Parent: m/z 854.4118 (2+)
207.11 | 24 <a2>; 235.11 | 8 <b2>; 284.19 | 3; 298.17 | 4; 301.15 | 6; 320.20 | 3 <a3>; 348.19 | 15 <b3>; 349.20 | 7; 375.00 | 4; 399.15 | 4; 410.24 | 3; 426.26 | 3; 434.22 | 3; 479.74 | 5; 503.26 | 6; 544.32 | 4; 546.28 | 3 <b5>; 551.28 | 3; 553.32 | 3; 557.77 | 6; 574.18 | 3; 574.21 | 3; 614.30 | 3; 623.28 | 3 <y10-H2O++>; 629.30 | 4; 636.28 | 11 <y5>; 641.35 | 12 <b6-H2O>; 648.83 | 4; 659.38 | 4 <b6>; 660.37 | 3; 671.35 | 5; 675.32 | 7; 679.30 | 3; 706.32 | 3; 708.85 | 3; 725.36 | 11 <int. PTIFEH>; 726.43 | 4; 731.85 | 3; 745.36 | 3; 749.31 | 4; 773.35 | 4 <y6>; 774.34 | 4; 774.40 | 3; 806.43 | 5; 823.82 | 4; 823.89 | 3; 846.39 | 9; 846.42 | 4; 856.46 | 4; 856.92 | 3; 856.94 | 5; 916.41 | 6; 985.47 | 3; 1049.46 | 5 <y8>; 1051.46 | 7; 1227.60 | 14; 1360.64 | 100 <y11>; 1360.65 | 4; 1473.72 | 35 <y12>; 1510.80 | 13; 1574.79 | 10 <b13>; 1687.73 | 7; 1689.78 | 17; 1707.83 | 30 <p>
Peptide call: SFLPTIFEHPYEID
Reliability: very high
Formula: C82H114N16O24
Calculated mass: 1706.8192 Da
Precursor error: -5.9 ppm
Backbone bonds with an ion: 7 of 13
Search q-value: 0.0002
Protein: Alpha-glucan phosphorylase (Amuc_0235, B2UMC9)
Neutral mass: 1706.809 Da
Peptide ends: one end was not made by the enzyme

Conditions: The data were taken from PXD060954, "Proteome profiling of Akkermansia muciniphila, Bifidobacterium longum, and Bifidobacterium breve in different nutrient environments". Origin (species): Akkermansia muciniphila ATCC BAA-835. The protease here was trypsin. Instrument for these spectra: timsTOF Pro.